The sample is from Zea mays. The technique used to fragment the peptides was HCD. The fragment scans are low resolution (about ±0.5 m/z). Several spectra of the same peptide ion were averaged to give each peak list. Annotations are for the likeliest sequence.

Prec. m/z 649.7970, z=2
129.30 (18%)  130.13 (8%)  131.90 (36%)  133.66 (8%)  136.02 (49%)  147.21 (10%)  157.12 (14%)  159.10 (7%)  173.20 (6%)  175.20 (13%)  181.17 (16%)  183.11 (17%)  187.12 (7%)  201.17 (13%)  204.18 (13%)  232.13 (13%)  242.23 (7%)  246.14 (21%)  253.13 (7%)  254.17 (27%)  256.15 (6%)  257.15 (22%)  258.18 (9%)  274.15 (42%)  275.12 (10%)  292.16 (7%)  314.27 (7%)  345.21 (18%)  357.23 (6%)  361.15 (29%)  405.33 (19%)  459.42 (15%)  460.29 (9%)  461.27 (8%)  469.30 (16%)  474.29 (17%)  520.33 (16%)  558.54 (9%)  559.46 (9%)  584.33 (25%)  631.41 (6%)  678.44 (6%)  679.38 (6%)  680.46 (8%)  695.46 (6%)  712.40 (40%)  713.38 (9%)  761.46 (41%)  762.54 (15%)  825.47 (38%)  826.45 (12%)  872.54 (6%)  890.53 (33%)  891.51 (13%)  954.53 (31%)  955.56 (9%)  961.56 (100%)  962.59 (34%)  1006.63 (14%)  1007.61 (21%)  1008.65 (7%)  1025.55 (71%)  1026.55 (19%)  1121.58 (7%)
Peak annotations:
y1 +R	175.20
y3 +FM[Oxidation]	469.30
y4 +D	584.33
y5 +Q	712.40
y6 +L	825.47
y7 +E	954.53
y8 +A	1025.55
b2 +LC[Carbamidomethyl]	274.15
b3 +A	345.21
b4 +E	474.29
y1-H2O	157.12
y5-NH3	695.46
b2-H2O	256.15
a2	246.14
y5 isotope	713.38
y6 isotope	826.45
y7 isotope	955.56
y8 isotope	1026.55
Best candidate: LC[Carbamidomethyl]AELQDFM[Oxidation]R
Est. probability: 99%
Molecular formula: C54H87N15O18S2; Matched intensity: 35%; Bond coverage: 7 of 9; Order not shown by the fragments: L1-C2, F8-M9